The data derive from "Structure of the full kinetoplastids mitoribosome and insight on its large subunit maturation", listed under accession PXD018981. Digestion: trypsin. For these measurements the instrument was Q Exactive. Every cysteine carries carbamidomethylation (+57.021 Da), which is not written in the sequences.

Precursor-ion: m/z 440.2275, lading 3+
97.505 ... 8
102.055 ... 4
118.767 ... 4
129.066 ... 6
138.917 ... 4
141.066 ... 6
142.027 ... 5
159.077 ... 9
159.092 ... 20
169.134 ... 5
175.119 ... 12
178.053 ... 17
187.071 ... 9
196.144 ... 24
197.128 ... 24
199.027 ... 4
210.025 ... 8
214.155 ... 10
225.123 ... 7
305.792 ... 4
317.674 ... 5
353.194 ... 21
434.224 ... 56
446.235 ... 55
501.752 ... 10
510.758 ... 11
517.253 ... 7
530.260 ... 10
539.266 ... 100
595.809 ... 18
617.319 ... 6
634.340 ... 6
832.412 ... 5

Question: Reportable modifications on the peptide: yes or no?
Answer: No, nothing to report.

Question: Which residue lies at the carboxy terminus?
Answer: Arginine, written R.

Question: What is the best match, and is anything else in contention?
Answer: QLGEWATAMRR
Chance of being right: 0.99

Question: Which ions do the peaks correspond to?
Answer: y1 (175.12), y5 (634.34), y5++ (317.67), y6++ (353.19), y7++ (446.24), y8++ (510.76), y9++ (539.27), y10++ (595.81), y5-NH3 (617.32), y8-H2O++ (501.75), y9-H2O++ (530.26), b2-NH3 (225.12), a2 (214.16), p-H2O+++ (434.22), GE-CO internal (159.08), GE internal (187.07), immonium E (102.06), immonium W (159.09)

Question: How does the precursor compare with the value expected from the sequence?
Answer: We calculate m/z 440.2277, so the error is -0.4 ppm.

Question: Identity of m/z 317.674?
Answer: For m/z 317.674, the assignment is y5++: the last 5 residues (TAMRR), charge 2+.